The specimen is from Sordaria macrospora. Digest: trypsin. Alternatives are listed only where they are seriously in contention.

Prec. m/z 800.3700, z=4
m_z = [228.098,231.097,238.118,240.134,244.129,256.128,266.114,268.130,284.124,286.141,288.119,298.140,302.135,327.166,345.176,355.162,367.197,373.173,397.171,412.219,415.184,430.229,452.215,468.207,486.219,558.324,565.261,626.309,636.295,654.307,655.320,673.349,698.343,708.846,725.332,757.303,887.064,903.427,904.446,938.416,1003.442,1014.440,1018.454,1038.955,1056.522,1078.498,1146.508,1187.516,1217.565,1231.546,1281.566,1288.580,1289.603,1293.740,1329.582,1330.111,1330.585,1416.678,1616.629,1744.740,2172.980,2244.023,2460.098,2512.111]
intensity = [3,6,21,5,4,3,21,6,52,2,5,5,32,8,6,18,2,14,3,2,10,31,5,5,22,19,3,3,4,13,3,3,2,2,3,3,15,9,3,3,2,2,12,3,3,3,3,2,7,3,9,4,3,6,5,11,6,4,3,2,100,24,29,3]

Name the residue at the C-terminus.
K, that is, lysine.

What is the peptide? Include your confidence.
  ETAAPAPTSEAPAEQESDKAAQDTEDKPADK 99%

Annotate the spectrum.
231.097,b2
240.134,int(AAP)
244.129,y2-H2O
268.130,int(PTS-H2O)
284.124,b3-H2O
286.141,int(PTS)
288.119,int(SEA)
298.140,int(EAP)
302.135,b3
345.176,a4
355.162,b4-H2O
367.197,int(PAPT)
373.173,b4
412.219,y4-H2O
415.184,int(PTSE)
430.229,y4
452.215,b5-H2O
486.219,int(PTSEA)
558.324,y5
565.261,y10-NH3(2+)
636.295,y12-NH3(2+)
673.349,y6
708.846,y13(2+)
903.427,y8
938.416,y17(2+)
1018.454,y9
1078.498,y20-NH3(2+)
1146.508,y10
1217.565,y11
1288.580,y12
1329.582,y25(2+)
1416.678,y13
2172.980,y20
2244.023,y21
2460.098,y23

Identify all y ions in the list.
y4, y5, y6, y8, y9, y10, y11, y12, y13, y17, y20, y21, y23 and y25.